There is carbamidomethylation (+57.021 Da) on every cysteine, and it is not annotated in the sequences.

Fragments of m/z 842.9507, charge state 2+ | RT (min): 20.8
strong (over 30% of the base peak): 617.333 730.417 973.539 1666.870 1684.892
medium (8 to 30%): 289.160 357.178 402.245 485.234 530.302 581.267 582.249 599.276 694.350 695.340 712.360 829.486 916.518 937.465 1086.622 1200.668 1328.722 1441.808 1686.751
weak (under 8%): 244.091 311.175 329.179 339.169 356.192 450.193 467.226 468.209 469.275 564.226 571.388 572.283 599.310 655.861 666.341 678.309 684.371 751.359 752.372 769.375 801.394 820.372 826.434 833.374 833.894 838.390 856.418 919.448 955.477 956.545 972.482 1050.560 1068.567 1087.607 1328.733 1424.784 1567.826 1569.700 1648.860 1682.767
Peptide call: ENIQNLGSVLSQINR (low, 60%); else ENLQNLGSVLSQINR (very low, 35%)
Mass alone cannot separate the I and L versions.
Measured neutral mass: 1683.887 Da
Fragment matches, assuming the first:
* 289.16 = y2
* 402.25 = y3
* 530.30 = y4
* 617.33 = y5
* 730.42 = y6
* 829.49 = y7
* 916.52 = y8
* 973.54 = y9
* 1086.62 = y10
* 1200.67 = y11
* 1328.73 = y12
* 1441.81 = y13
* 244.09 = b2
* 357.18 = b3
* 485.23 = b4
* 599.28 = b5
* 712.36 = b6
* 769.38 = b7
* 856.42 = b8
* 955.48 = b9
* 1068.57 = b10
* 655.86 = y12-H2O++
* 1424.78 = y13-NH3
* 339.17 = b3-H2O
* 467.23 = b4-H2O
* 468.21 = b4-NH3
* 581.27 = b5-H2O
* 582.25 = b5-NH3
* 694.35 = b6-H2O
* 695.34 = b6-NH3
* 937.47 = b9-H2O
* 1050.56 = b10-H2O
* 329.18 = a3
* 1684.89 = precursor
* 356.19 = internal NIQ
* 469.28 = internal IQNL

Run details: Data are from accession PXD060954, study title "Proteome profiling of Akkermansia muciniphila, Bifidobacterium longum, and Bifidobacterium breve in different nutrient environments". Species sampled: Akkermansia muciniphila ATCC BAA-835. Experimental condition: strain: ATCC BAA-835; treatment: monoculture; medium: BHI base medium; material: cell pellet; time: 24 h. The proteins had been digested by trypsin. What were the spectra measured on? timsTOF Pro.